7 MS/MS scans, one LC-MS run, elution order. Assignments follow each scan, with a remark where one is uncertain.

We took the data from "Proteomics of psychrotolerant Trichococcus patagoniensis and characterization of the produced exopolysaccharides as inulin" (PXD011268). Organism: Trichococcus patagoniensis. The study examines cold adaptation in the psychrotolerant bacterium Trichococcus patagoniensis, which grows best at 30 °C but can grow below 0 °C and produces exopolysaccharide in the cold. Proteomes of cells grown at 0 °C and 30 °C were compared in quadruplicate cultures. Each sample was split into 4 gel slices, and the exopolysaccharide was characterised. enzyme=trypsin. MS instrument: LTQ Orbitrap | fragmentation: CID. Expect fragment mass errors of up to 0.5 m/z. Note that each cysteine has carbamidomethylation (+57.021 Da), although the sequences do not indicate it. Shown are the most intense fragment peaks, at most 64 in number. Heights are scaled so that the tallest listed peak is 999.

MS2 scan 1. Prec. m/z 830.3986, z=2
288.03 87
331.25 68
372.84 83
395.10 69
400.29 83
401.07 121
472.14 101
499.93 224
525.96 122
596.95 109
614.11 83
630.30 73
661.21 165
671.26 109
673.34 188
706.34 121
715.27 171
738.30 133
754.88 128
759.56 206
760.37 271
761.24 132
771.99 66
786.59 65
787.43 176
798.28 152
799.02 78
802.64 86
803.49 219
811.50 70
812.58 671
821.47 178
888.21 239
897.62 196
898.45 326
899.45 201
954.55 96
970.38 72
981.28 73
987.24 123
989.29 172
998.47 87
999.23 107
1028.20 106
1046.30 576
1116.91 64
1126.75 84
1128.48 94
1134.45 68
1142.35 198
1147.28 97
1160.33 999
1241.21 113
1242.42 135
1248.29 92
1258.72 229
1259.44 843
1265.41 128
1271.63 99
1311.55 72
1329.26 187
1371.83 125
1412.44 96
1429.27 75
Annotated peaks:
- 395.10: y3+ +M[Oxidation]TK
- 525.96: y4+ +M
- 888.21: y7+ +TNF
- 989.29: y8+ +T
- 1046.30: y9+ +G
- 1160.33: y10+ +N
- 1259.44: y11+ +V
- 630.30: y11++
- 715.27: y13++ +GI
- 288.03: b3+ +VMG
- 401.07: b4+ +I
- 614.11: b6+ +VN
- 671.26: b7+ +G
- 987.24: b10+ +TTN
- 1134.45: b11+ +F
- 1265.41: b12+ +M
- 1412.44: b13+ +M[Oxidation]
- 1142.35: y10-H2O+
- 1242.42: y11-NH3+
- 970.38: b10-NH3+
- 472.14: a5+
- 821.47: p-H2O++
Rank 1: VMGIVNGTTNFMM[Oxidation]TK
Chance of being right: 90%
Runners-up: VMGIVNGTTNFM[Oxidation]MTK, 5%
PTMs: oxidation on M13 | Theoretical neutral mass: 1658.7830 Da | Bonds covered: 11 of 14

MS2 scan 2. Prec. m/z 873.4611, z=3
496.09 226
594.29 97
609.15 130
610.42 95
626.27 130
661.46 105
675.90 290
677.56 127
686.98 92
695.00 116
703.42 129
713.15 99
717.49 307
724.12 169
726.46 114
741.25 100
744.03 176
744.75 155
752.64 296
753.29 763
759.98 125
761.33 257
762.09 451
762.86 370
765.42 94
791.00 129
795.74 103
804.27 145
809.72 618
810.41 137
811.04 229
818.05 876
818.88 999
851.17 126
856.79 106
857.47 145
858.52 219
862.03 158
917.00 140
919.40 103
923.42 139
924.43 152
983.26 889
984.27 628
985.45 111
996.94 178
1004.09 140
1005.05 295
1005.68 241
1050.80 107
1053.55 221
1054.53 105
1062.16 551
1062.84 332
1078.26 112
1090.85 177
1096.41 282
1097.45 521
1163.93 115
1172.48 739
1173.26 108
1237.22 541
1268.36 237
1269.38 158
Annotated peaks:
- 496.09: y4+
- 609.15: y5+ +I
- 983.26: y8+ +NPY
- 1096.41: y9+ +L
- 1268.36: y11+ +TA
- 726.46: b13++
- 762.09: b14++ +A
- 818.88: b15++ +L
- 1062.16: b19++
- 1172.48: b21++ +GY
- 984.27: y8+ isotope
- 1269.38: y11+ isotope
Rank 1: INHNLTNSLMLVTALNPYIGYEK
Chance of being right: 99%
PTMs: none | Theoretical neutral mass: 2617.3574 Da | Bonds covered: 7 of 22

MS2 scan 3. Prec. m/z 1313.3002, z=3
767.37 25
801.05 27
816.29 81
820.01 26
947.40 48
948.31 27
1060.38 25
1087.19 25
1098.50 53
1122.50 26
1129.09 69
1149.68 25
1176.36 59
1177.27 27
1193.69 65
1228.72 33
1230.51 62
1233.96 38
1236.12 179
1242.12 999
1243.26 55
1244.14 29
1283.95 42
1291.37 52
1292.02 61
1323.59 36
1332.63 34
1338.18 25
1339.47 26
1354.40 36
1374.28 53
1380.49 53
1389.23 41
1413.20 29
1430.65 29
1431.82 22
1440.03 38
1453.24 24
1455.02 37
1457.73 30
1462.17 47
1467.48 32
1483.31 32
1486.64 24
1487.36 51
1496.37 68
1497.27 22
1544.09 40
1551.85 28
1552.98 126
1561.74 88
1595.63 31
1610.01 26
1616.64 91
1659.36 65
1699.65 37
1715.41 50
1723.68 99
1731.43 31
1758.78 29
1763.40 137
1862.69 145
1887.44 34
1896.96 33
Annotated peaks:
- 816.29: y8+
- 947.40: y9+ +M
- 1462.17: y27++
- 1862.69: y34++
- 1242.12: y34+++
- 1098.50: b21++
- 1236.12: b23++ +FQ
- 1374.28: b25++ +EF
- 1496.37: b27++ +MI
- 1561.74: b28++ +M
- 1723.68: b32++
- 1552.98: b28-H2O++
- 1763.40: y32++ or b33-H2O++
- 948.31: y9+ isotope
Rank 1: TLPTPMM[Oxidation]NIINGGSHADNSIDFQEFMIMPVGAPTFK
Chance of being right: 50%
Runners-up: TLPTPM[Oxidation]MNIINGGSHADNSIDFQEFMIMPVGAPTFK, 40%

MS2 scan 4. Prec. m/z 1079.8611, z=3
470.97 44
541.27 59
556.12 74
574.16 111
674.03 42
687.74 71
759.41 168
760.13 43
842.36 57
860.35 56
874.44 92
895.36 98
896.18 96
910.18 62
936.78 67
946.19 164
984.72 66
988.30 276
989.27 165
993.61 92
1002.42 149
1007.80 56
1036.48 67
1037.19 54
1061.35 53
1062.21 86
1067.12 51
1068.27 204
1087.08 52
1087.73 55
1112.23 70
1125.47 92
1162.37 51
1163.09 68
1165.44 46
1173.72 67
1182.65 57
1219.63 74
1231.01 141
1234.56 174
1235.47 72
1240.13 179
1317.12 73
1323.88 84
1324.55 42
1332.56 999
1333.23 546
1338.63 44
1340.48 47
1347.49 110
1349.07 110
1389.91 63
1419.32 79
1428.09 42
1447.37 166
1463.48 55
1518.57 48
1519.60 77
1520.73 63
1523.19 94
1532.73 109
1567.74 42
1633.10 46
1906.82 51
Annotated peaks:
- 541.27: y5+
- 759.41: y7+ +AF
- 874.44: y8+ +D
- 988.30: y9+ +N
- 1234.56: y11+ +FV
- 1347.49: y12+ +L
- 1519.60: y14+ +GD
- 1163.09: y21++
- 1219.63: y22++ +L
- 1332.56: y24++ +PE
- 1447.37: y26++ +ND
- 574.16: b5+
- 1518.57: b13+
- 946.19: b17++
- 1002.42: b18++ +L
- 1182.65: b21++ +FVN
- 1240.13: b22++ +D
- 1349.07: b24++ +AF
- 1428.09: b26++ +GT
- 1463.48: b27++ +A
- 1532.73: b28++ +H
- 1323.88: y24-H2O++
- 556.12: b5-H2O+
- 895.36: b8-H2O+
- 993.61: b18-H2O++
- 1067.12: b19-H2O++
- 1231.01: b22-H2O++
- 1523.19: b28-H2O++
- 1125.47: b20++ or y20-H2O++
- 989.27: y9+ isotope
- 1235.47: y11+ isotope
- 1520.73: y14+ isotope
Rank 1: ESKNDPELGKYWASLGDLFVNDAFGTAHR
Chance of being right: 99%
PTMs: none | Theoretical neutral mass: 3236.5527 Da | Bonds covered: 15 of 28

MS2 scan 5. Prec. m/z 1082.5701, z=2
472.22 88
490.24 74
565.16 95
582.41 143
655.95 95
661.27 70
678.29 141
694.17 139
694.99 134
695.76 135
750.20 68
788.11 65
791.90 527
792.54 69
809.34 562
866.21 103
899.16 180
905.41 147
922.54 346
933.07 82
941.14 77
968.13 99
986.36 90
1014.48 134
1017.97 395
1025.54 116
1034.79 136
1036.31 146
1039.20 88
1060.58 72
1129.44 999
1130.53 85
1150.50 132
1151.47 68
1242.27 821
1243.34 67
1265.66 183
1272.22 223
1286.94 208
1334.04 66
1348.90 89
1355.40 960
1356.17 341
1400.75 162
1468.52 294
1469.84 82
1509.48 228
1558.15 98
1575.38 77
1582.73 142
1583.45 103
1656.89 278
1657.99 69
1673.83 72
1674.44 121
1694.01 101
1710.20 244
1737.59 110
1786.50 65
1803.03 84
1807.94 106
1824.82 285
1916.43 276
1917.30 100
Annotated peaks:
- 490.24: y4+
- 899.16: y7+ +YFV
- 1014.48: y8+ +D
- 1129.44: y9+ +D
- 1242.27: y10+ +L
- 1355.40: y11+ +L
- 1468.52: y12+ +L
- 1582.73: y13+ +N
- 791.90: y13++
- 1025.54: y17++
- 582.41: b5+
- 809.34: b7+ +NL
- 922.54: b8+ +L
- 1150.50: b10+ +LD
- 1265.66: b11+ +D
- 472.22: y4-H2O+
- 968.13: y16-H2O++
- 905.41: b8-NH3+
- 1656.89: b14-H2O+
- 565.16: b5-NH3+ or y9++
- 678.29: b6-H2O+ or y11++
- 1130.53: y9+ isotope
- 1151.47: b10+ isotope
- 1243.34: y10+ isotope
- 1657.99: b14-H2O+ isotope
Rank 1: NPELQNLLLDDYFVEITK
Chance of being right: 99%
PTMs: none | Theoretical neutral mass: 2163.1100 Da | Bonds covered: 9 of 17

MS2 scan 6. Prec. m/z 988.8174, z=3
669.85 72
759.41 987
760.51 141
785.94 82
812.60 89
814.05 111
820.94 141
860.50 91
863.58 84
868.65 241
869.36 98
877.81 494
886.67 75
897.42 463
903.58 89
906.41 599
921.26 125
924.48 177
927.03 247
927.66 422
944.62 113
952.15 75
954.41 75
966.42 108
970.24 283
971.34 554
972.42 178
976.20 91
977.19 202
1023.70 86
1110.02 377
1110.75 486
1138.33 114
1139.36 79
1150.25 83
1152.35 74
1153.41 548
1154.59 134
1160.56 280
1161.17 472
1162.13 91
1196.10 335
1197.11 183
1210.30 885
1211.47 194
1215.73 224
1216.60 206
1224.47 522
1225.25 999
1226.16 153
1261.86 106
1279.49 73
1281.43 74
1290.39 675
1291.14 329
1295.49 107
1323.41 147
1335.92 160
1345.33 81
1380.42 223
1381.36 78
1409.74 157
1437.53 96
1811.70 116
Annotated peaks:
- 1153.41: y9+
- 1210.30: y10+ +G
- 1323.41: y11+ +L
- 1437.53: y12+ +N
- 1261.86: y21++
- 1150.25: b10+
- 1380.42: b12+ +TE
- 877.81: b15++ +FNL
- 1811.70: b16+ +G
- 906.41: b16++
- 1279.49: b22++
- 1335.92: b23++ +L
- 1409.74: b24++ +F
- 897.42: b16-H2O++
- 927.66: y23+++ or y7+
- 1154.59: y9+ isotope
- 1211.47: y10+ isotope
- 1381.36: b12+ isotope
Rank 1: ALKEM[Oxidation]EDLGFTEFNLGPEPEFFLFK
Chance of being right: 90%
PTMs: oxidation on M5 | Theoretical neutral mass: 2963.4303 Da | Bonds covered: 10 of 24

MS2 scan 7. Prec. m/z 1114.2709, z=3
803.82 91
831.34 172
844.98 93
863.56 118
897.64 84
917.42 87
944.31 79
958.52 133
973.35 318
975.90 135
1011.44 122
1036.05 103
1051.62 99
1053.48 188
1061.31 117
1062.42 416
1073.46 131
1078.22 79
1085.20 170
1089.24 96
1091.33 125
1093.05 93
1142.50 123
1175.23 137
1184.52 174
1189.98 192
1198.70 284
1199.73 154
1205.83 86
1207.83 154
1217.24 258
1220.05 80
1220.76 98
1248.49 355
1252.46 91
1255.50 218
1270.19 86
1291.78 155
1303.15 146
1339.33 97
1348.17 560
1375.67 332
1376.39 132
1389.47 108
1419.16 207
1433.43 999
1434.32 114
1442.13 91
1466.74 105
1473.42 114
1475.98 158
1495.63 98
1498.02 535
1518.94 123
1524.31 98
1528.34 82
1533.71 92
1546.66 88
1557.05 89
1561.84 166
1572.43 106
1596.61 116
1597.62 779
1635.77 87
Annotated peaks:
- 1073.46: y10+
- 863.56: b17++
- 1062.42: b21++
- 1091.33: b22++ +G
- 1248.49: b25++ +SEV
- 1433.43: b29++
- 1498.02: b30++ +E
- 1597.62: b32++ +AQ
Rank 1: KGAYVLSPQQGETPVGILIATGSEVSLAVEAQK
Chance of being right: 90%
PTMs: none | Theoretical neutral mass: 3339.7926 Da | Bonds covered: 8 of 32